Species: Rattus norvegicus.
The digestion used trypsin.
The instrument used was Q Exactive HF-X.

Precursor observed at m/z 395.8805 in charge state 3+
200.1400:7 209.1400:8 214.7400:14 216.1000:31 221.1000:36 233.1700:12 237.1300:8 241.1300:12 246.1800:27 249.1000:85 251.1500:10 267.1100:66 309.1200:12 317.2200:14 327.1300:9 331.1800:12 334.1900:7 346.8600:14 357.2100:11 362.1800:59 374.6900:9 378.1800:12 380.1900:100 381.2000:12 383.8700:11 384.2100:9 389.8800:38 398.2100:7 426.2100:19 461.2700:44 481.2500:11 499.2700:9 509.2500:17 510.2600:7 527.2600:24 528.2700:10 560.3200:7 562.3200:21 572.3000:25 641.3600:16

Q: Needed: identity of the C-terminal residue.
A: Lysine, K.

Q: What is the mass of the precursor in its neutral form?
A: 1184.620 Da, found by subtracting 1.00728 from the m/z and multiplying the difference by 3.

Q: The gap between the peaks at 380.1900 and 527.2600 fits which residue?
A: The peaks are 147.0700 apart, matching phenylalanine (F) with residue mass 147.0684.

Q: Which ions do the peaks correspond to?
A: y2 246.1800, y4 461.2700, y5 562.3200, b2 267.1100, b3 380.1900, b4 527.2600, y3-NH3 357.2100, y6-H2O 641.3600, b2-H2O 249.1000, b3-H2O 362.1800, b4-H2O 509.2500, p-H2O³⁺ 389.8800, int(HL) 251.1500

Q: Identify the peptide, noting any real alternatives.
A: EHLFPTSQVK
Assignment confidence: 99%
Lower-ranked matches: none close

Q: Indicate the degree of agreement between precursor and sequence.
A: Theoretical m/z 395.8803; mass error +0.6 ppm.

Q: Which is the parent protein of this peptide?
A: Short-chain specific acyl-CoA dehydrogenase, mitochondrial (Acads, P15651), residues 63 to 72.

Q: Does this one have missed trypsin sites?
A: There are none.